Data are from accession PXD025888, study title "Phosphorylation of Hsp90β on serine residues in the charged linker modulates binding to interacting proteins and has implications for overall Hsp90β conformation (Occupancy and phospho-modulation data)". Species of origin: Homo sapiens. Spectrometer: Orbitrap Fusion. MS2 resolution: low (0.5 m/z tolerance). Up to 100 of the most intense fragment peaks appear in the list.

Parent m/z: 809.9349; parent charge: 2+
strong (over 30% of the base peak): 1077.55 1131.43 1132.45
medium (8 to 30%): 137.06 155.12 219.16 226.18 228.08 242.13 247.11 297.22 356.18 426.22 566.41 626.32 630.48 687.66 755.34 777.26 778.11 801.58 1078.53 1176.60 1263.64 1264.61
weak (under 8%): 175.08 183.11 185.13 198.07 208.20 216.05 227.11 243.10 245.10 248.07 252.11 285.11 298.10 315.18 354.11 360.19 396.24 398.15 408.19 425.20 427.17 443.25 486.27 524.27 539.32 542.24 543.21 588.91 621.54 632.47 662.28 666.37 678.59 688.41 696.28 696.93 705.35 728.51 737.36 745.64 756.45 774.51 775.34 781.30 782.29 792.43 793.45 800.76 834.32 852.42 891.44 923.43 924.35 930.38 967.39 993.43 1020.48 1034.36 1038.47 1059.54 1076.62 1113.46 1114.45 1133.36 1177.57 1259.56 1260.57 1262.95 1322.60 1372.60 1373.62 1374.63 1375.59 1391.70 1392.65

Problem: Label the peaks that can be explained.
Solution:
- y1 +K[+8.0142], 155.12
- y2 +A, 226.18
- y3 +A, 297.22
- y5 +LE, 539.32
- y6 +S, 626.32
- y7 +E, 755.34
- y8 +K[+8.0142], 891.44
- y9 +E, 1020.48
- y10 +G, 1077.55
- y11 +V, 1176.60
- y12 +S, 1263.64
- y13 +Q, 1391.70
- b3 +AGV, 228.08
- b4 +Q, 356.18
- b5 +S, 443.25
- b6 +V, 542.24
- b10, 993.43
- b13 +SLE, 1322.60
- y1-H2O, 137.06
- y2-H2O, 208.20
- y4-H2O, 408.19
- y10-H2O, 1059.54
- y13-H2O, 1373.62
- y13-NH3, 1374.63
- b5-H2O, 425.20
- b6-H2O, 524.27
- y4 or b5-NH3, 426.22
- y7 isotope, 756.45
- y10 isotope, 1078.53
- y11 isotope, 1177.57
- y12 isotope, 1264.61
- y13 isotope, 1392.65

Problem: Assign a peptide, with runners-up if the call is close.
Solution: AGVQSVGEK[+8.0142]ESLEAAK[+8.0142] [99%]

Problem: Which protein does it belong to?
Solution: Zinc finger CCCH domain-containing protein 18 (ZC3H18, Q86VM9), residues 169 to 184.

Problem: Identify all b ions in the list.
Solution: b3, b4, b5, b6, b10 and b13.

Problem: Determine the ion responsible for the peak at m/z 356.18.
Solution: You are looking at b4 at m/z 356.18, which corresponds to the first 4 residues (AGVQ), charge 1+.

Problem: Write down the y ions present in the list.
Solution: y1, y2, y3, y5, y6, y7, y8, y9, y10, y11, y12 and y13.